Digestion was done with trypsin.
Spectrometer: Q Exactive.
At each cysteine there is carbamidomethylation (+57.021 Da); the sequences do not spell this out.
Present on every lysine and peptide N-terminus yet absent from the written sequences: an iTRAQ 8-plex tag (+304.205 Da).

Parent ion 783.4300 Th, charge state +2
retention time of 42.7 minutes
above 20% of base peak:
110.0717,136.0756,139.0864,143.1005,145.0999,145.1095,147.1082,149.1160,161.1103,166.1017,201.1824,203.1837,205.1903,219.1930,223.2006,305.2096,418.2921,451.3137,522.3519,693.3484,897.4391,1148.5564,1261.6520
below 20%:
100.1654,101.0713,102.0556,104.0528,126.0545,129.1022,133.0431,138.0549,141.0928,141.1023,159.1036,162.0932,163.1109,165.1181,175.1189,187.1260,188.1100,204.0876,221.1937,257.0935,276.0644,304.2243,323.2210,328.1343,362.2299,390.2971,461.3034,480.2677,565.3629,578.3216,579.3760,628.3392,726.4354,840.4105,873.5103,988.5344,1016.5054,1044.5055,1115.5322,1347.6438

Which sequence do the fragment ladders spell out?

The precursor ion (m/z 783.4300, charge 2+) has a neutral mass of 1564.845 Da.

y fragments, read from the C-terminus, starting with one water and one proton (19.018):
y1 451.3137: +432.2959 = K(+304.21)
y2 522.3519: +71.0382 = A
y4 726.4354: +204.0835 = possibly F + G (order not shown)
y5 873.5103: +147.0749 = F
y6 988.5344: +115.0241 = D
y7 1148.5564: +160.0220 = C(+57.02)
Intact peptide (MH+) less the final y ion: 417.30 = L/I with the terminal +304.21

The b ladder begins at 1.007 (a proton) and is read from the N-terminus:
b1 418.2921: +417.2848 = L/I with the terminal +304.21
b2 578.3216: +160.0295 = C(+57.02)
b3 693.3484: +115.0268 = D
b4 840.4105: +147.0621 = F
b5 897.4391: +57.0286 = G
b6 1044.5055: +147.0664 = F
b7 1115.5322: +71.0267 = A
Delta (MH+ - H2O - last b): 432.31 = K(+304.21)

The matched peptide is ICDFGFAK, calculated mass 1564.853 Da. The steps do not tell L from I, so the letters chosen there are not shown by the ladders.

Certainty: 98%
Ion assignments: 418.2921 b1; 693.3484 b3; 451.3137 y1; 305.2096 intact tag; 522.3519 y2; 897.4391 b5; 1148.5564 y7; 1044.5055 b6; 726.4354 y4; 1115.5322 b7; 390.2971 a1; 873.5103 y5; 578.3216 b2; 1016.5054 a6; 840.4105 b4; 988.5344 y6; 133.0431 Imm-C(cam)